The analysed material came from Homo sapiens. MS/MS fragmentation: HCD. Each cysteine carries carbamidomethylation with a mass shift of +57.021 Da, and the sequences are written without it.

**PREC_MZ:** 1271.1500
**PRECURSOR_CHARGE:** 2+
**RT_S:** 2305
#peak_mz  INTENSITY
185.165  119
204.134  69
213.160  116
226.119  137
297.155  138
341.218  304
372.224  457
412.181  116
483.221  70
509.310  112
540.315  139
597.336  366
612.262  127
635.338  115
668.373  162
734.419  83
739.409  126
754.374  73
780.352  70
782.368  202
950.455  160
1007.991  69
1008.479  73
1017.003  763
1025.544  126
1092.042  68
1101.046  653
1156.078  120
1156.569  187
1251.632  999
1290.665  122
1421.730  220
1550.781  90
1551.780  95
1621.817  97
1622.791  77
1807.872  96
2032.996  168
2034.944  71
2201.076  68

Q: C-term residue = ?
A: Lysine, i.e. K.

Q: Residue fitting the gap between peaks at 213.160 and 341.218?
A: The interval measures 128.058 and matches glutamine (Q), residue mass 128.059.

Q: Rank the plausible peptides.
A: LVQPAPGAGEAEGLPEGTQAAGPAPAGK
Est. probability: 99%

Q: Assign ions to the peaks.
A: 185.17 (a2); 204.13 (y2); 213.16 (b2); 226.12 (int QP); 297.16 (int QPA); 341.22 (b3); 372.22 (y4); 412.18 (int PGAGE); 483.22 (int PGAGEA); 509.31 (b5); 540.32 (y6); 597.34 (y7); 668.37 (y8); 734.42 (b8); 739.41 (y9); 1007.99 (y23-H2O++); 1008.48 (y23-NH3++); 1017.00 (y23++); 1025.54 (y12); 1092.04 (y25-H2O++); 1101.05 (y25++); 1156.08 (y26-H2O++); 1156.57 (y26-NH3++); 1251.63 (y14); 1290.67 (b14); 1421.73 (y16); 1550.78 (y17); 1551.78 (y17 M+1); 1621.82 (y18); 1807.87 (y20); 2033.00 (y23); 2201.08 (y25)

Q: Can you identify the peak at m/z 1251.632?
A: Ion: y14. m/z: 1251.632. Corresponds to the last 14 residues (PEGTQAAGPAPAGK), charge 1+.

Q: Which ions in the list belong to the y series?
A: y2, y4, y6, y7, y8, y9, y12, y14, y16, y17, y18, y20, y23 and y25.